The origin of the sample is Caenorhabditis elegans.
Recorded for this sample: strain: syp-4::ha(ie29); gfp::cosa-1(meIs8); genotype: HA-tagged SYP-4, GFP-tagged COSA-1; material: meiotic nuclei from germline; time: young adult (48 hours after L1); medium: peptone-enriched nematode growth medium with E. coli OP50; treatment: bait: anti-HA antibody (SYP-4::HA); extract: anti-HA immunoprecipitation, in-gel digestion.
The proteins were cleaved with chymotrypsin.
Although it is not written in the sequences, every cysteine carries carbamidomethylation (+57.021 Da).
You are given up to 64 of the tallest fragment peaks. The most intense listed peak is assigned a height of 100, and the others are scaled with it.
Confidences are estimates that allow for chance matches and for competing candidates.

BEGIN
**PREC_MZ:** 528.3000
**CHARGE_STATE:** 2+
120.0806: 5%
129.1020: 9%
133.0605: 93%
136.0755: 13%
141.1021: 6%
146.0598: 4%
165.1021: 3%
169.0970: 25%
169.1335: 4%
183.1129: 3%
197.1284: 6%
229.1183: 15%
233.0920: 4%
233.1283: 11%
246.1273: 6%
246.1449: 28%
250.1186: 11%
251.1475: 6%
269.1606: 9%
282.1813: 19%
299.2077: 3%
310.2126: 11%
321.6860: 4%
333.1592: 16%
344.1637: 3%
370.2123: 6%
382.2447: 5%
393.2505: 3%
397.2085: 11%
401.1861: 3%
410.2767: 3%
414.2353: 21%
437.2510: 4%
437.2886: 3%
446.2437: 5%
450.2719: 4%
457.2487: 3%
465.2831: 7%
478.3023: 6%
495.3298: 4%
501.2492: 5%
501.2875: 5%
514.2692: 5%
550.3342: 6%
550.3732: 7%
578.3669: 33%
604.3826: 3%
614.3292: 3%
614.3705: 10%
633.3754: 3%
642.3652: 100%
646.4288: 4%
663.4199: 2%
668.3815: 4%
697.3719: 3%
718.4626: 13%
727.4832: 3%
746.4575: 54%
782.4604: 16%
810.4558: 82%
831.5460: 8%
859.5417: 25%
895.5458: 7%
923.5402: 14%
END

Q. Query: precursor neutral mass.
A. Neutral mass = 2 × (m/z − 1.00728) = 1054.585 Da.

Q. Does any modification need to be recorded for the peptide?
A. Yes, this peptide carries oxidation on M3.

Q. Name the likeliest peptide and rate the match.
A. KGM(ox)PVLPALN (firm, 99%)

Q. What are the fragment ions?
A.
642.3652: b6
133.0605: y1
810.4558: b8
746.4575: b8-CH4SO
578.3669: b6-CH4SO
246.1449: y2
859.5417: b9-CH4SO
169.0970: b2-NH3
414.2353: y4
282.1813: int. LPA
333.1592: b3
782.4604: a8
229.1183: y2-NH3
923.5402: b9
397.2085: y4-NH3
310.2126: int. PVL
614.3705: a6
269.1606: b3-CH4SO
895.5458: a9
465.2831: b5-CH4SO
197.1284: int. PV
478.3023: int. PVLPA
370.2123: b7 2+
321.6860: b6 2+
169.1335: int. PV-CO
401.1861: int. GM(ox)PV
344.1637: int. M(ox)PV
457.2487: int. M(ox)PVL

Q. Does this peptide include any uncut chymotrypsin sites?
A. The number of missed sites is 1: after L9.

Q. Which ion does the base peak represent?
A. The ion b6 gives the peak at m/z 642.3652; it corresponds to the first 6 residues (KGMPVL), charge 1+.